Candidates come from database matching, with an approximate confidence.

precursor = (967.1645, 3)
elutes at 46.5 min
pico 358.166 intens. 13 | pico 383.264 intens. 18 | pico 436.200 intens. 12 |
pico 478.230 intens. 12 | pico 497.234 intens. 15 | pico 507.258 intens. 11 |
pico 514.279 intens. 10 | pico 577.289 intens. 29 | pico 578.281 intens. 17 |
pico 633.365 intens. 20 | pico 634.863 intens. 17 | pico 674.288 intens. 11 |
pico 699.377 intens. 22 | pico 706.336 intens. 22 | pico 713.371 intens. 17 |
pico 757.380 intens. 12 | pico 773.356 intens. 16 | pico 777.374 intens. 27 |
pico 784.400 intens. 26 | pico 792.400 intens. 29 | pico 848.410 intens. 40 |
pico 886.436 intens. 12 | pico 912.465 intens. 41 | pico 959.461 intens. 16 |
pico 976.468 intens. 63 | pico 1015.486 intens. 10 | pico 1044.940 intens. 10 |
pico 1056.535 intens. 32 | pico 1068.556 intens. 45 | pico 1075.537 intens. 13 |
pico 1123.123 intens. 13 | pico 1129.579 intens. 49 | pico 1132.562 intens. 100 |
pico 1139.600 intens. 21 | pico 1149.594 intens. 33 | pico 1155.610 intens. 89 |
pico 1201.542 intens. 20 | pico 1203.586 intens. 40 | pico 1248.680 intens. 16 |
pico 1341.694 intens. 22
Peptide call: ILGVPTSEC(+57.02)VVIEDALAGVQAAQAANM(+15.99)R
Estimated probability: 90%
Modifications: carbamidomethylation on C9 and oxidation on M27; Elemental formula: C122H207N35O42S2; Calculated monoisotopic mass: 2898.4579 Da; Mass error: +4.7 ppm; Matched intensity: 61%; Bonds covered: 12 of 27; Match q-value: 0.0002; Order not shown by the fragments: I1-V4, P5-V10, I12-L16, N26-R28
Fragment assignments:
358.166  internal IED
383.264  b(4)
436.200  y(3)
514.279  y(5)-CH4SO
578.281  y(5)
674.288  internal PTSEC(+57.02)V
706.336  y(6)
713.371  y(7)-CH4SO
777.374  y(7)
848.410  y(8)
912.465  y(9)-CH4SO
976.468  y(9)
1056.535  b(10)
1068.556  y(11)-CH4SO
1075.537  y(10)
1132.562  y(11)
1139.600  y(12)-CH4SO
1155.610  b(11)
1203.586  y(12)

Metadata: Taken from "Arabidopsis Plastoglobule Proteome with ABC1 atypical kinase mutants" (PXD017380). The analysed material came from Arabidopsis thaliana. Conditions of this sample: strain: Col-0; time: 2.5 weeks growth; medium: soil, 16 hour photoperiod. Proteolysis: trypsin. Acquisition was done on Q Exactive.